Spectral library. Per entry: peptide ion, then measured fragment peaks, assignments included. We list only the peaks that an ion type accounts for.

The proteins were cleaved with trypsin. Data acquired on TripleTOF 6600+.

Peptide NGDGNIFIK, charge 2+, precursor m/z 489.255
129.104,15 [y1-H2O]
130.085,23 [y1-NH3]
144.077,15 [a2]
147.113,77 [y1]
172.072,61 [b2]
260.197,32 [y2]
270.076,15 [b3-NH3]
287.100,19 [b3]
407.268,46 [y3]
480.251,43 [p-H2O++]
480.742,36 [p-NH3++]
520.352,18 [y4]
554.222,23 [b6-NH3]
634.396,18 [y5]
691.414,72 [y6]
806.440,71 [y7]
814.374,18 [b8-NH3]
863.465,100 [y8]
977.503,73 [p]
Estimated probability: 99%

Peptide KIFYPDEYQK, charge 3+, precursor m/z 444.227
129.102,100 [y1-H2O]
136.075,52 [imm. Y]
389.254,41 [b3]
390.182,35 [y6++]
552.321,52 [b4]
567.277,46 [y4]
682.302,46 [y5]
893.434,12 [b7]
Estimated probability: 99%